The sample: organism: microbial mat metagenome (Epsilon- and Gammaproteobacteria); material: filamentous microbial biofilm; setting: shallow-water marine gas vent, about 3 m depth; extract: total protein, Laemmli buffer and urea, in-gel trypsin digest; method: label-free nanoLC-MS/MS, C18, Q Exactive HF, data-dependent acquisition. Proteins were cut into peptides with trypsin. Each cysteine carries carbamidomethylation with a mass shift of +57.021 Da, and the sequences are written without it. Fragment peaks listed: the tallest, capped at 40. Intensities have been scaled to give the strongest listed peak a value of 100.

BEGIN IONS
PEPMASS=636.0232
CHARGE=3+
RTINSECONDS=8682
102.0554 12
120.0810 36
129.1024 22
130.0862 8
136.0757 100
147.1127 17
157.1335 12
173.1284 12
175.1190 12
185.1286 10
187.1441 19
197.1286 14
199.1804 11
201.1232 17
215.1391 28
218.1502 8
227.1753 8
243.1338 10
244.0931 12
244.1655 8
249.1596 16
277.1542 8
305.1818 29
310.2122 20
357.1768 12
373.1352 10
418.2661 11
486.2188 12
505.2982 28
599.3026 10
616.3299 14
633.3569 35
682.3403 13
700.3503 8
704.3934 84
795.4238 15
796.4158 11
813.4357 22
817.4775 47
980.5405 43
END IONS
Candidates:
  ITIIENELYLAQSISAK (prob. 55%)
  ITIIENELYLAQSIASK (prob. 45%)
More than one sequence is compatible with the scan.
Neutral mass: 1905.048 Da
Marked peaks, taking the likeliest candidate: 147.1127 (y1), 218.1502 (y2), 305.1818 (y3), 418.2661 (y4), 505.2982 (y5), 633.3569 (y6), 704.3934 (y7), 817.4775 (y8), 980.5405 (y9), 215.1391 (b2), 813.4357 (b7), 129.1024 (y1-H2O), 130.0862 (y1-NH3), 201.1232 (y2-NH3), 616.3299 (y6-NH3), 197.1286 (b2-H2O), 310.2122 (b3-H2O), 795.4238 (b7-H2O), 796.4158 (b7-NH3), 187.1441 (a2), 157.1335 (internal LA-CO), 185.1286 (internal LA), 199.1804 (internal II-CO), 227.1753 (internal II), 243.1338 (internal IE), 244.0931 (internal EN), 249.1596 (internal LY-CO), 277.1542 (internal LY), 357.1768 (internal IEN), 373.1352 (internal ENE), 486.2188 (internal IENE), 102.0554 (imm(E)), 136.0757 (imm(Y))